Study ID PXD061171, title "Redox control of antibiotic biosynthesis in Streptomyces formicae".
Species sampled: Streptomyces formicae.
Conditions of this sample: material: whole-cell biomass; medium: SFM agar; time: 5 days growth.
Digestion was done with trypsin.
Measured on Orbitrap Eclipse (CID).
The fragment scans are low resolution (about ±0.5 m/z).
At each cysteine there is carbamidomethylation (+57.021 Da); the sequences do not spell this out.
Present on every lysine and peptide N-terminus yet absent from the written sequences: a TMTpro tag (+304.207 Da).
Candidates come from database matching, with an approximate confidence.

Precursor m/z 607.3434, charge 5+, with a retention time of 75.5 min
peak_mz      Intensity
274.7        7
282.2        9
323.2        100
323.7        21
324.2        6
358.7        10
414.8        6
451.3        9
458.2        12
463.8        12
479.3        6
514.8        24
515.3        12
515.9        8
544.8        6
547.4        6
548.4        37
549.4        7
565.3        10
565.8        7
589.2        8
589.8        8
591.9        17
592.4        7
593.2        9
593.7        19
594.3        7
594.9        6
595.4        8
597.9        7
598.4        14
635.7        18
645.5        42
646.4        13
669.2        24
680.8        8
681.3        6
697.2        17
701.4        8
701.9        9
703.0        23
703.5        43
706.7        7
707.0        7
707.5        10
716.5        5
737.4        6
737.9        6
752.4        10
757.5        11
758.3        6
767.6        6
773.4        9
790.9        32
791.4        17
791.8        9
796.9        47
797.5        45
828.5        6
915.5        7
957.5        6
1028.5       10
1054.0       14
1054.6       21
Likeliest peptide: AFNDYLTANSSADKPIAPPK
Match confidence: almost certain
Other candidates: none found
PTMs: only the fixed ones | Molecular formula: C119[13C]21H221N27[15N]6O40 | Cleavages seen: 9 of 19 | Residues whose order the peaks leave open: A1-D4, A8-K14, P15-I16
Marked peaks: 274.7 y2²⁺; 323.2 y3²⁺; 451.3 y1; 463.8 y6²⁺; 548.4 y2; 549.4 y2+i; 635.7 y13³⁺; 645.5 y3; 646.4 y3+i; 669.2 y14³⁺; 716.5 y4; 752.4 b4; 915.5 b5; 1028.5 b6; 1054.0 b14²⁺